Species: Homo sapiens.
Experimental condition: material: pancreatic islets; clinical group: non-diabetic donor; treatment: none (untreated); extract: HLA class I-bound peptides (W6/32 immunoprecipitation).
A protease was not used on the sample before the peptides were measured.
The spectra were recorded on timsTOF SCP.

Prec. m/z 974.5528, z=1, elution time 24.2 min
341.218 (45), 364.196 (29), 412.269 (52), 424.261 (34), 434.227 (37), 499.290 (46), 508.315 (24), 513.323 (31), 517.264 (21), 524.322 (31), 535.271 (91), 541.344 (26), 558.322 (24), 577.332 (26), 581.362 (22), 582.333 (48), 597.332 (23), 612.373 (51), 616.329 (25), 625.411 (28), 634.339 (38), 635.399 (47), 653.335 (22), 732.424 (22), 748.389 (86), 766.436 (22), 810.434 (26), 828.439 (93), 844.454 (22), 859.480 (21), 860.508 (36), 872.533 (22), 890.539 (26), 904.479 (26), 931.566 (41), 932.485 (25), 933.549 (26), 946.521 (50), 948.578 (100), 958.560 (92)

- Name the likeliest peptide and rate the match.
  ILNVTATDK (near certain, 99%)

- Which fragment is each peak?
  b3 = 341.218 | y4 = 434.227 | y5-H2O = 517.264 | b5-NH3 = 524.322 | y5 = 535.271 | b5 = 541.344 | b6 = 612.373 | y6-H2O = 616.329 | y6 = 634.339 | y7 = 748.389 | b8-H2O = 810.434 | b8 = 828.439 | y8-NH3 = 844.454

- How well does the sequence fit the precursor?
  The calculated m/z is 974.5517, so the error is +1.1 ppm.

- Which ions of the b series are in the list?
  b3, b5, b6 and b8.

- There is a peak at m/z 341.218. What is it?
  That's b3 at m/z 341.218, in other words the first 3 residues (ILN), charge 1+.